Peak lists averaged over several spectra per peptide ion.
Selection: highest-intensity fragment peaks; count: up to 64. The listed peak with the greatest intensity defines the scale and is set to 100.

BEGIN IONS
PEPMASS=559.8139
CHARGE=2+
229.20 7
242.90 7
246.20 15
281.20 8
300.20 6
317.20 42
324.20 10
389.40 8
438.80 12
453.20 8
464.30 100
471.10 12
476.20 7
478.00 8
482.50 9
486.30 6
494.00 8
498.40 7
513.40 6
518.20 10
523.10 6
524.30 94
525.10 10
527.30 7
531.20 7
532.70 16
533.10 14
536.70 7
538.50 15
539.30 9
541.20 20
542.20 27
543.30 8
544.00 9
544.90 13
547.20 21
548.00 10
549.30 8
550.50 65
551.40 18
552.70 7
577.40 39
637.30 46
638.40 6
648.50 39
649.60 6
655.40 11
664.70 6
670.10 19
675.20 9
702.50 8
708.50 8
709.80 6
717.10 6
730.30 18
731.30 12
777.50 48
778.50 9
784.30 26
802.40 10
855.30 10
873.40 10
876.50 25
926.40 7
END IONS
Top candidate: ELVEALFAAR - 0.99
Mods: none; Chemical formula: C51H83N13O15; Matched intensity: 60%; Bonds covered: 7 of 9
Annotated peaks:
| m/z | ion |
|---|---|
| 246.20 | y2 |
| 317.20 | y3 |
| 464.30 | y4 |
| 577.40 | y5 |
| 648.50 | y6 |
| 777.50 | y7 |
| 389.40 | y7(2+) |
| 876.50 | y8 |
| 438.80 | y8(2+) |
| 542.20 | b5 |
| 655.40 | b6 |
| 802.40 | b7 |
| 873.40 | b8 |
| 229.20 | y2-NH3 |
| 300.20 | y3-NH3 |
| 324.20 | b3-H2O |
| 453.20 | b4-H2O |
| 524.30 | b5-H2O |
| 637.30 | b6-H2O |
| 550.50 | parent-H2O(2+) |
| 543.30 | b5 M+1 |
| 649.60 | y6 M+1 |
| 778.50 | y7 M+1 |

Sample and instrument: In terms of species, the sample is from Schizosaccharomyces pombe. Spectra were acquired by CID fragmentation. The fragment scans are low resolution (about ±0.5 m/z).